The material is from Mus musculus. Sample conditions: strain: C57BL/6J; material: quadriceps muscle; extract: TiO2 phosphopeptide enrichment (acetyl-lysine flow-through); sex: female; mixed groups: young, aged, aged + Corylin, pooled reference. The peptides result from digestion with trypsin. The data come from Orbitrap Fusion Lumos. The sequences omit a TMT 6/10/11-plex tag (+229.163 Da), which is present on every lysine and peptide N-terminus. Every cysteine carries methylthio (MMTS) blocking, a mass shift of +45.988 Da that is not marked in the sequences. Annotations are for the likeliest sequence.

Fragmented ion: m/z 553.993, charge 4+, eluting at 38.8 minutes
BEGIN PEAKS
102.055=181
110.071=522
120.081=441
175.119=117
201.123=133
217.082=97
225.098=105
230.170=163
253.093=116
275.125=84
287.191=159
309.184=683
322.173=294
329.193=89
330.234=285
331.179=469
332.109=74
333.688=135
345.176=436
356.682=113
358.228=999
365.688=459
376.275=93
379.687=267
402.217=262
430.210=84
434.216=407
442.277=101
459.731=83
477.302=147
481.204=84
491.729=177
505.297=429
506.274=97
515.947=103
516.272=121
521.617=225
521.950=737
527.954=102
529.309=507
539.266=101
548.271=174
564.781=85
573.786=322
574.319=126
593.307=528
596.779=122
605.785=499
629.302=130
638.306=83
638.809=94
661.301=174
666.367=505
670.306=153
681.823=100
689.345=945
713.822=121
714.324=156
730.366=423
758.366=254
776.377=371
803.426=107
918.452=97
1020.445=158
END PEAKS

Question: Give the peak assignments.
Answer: 175.119 [y(1) +R]; 506.274 [y(4) +LM[+15.9949]A]; 593.307 [y(5) +S]; 730.366 [y(6) +H]; 365.688 [y(6)(2+)]; 434.216 [y(7)(2+) +H]; 491.729 [y(8)(2+) +D]; 548.271 [y(9)(2+) +I]; 605.785 [y(10)(2+) +D]; 670.306 [y(11)(2+) +E]; 713.822 [y(12)(2+) +S]; 287.191 [b(1) +G]; 358.228 [b(2) +A]; 505.297 [b(3) +F]; 329.193 [y(3)-CH4SO]; 442.277 [y(4)-CH4SO]; 529.309 [y(5)-CH4SO]; 666.367 [y(6)-CH4SO]; 333.688 [y(6)-CH4SO(2+)]; 356.682 [y(6)-H2O(2+)]; 803.426 [y(7)-CH4SO]; 402.217 [y(7)-CH4SO(2+)]; 918.452 [y(8)-CH4SO]; 459.731 [y(8)-CH4SO(2+)]; 516.272 [y(9)-CH4SO(2+)]; 539.266 [y(9)-H2O(2+)]; 573.786 [y(10)-CH4SO(2+)]; 596.779 [y(10)-H2O(2+)]; 638.306 [y(11)-CH4SO(2+)]; 661.301 [y(11)-H2O(2+)]; 681.823 [y(12)-CH4SO(2+)]; 574.319 [b(4)-H3PO4]; 689.345 [b(5)-H3PO4]; 776.377 [b(6)-H3PO4]; 1020.445 [b(8)-H3PO4]; 330.234 [a(2)]; 477.302 [a(3)]; 201.123 [int SL]; 217.082 [int SE]; 225.098 [int HS]; 253.093 [int DH]; 275.125 [int HH]; 332.109 [int DSE]; 481.204 [int DIDH]; 102.055 [Imm-E]; 110.071 [Imm-H]; 120.081 [Imm-F]; 230.170 [cleaved tag]; 638.809 [y(11)-CH4SO(2+) M+1]; 714.324 [y(12)(2+) M+1]

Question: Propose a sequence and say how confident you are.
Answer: {"GAFS[+79.9663]DSEDIDHHSLM[+15.9949]AR": 0.98}

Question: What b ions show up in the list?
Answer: b1, b2 and b3.

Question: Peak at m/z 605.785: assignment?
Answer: The peak at m/z 605.785 comes from y(10)(2+), that is, the last 10 residues (DIDHHSLMAR), charge 2+.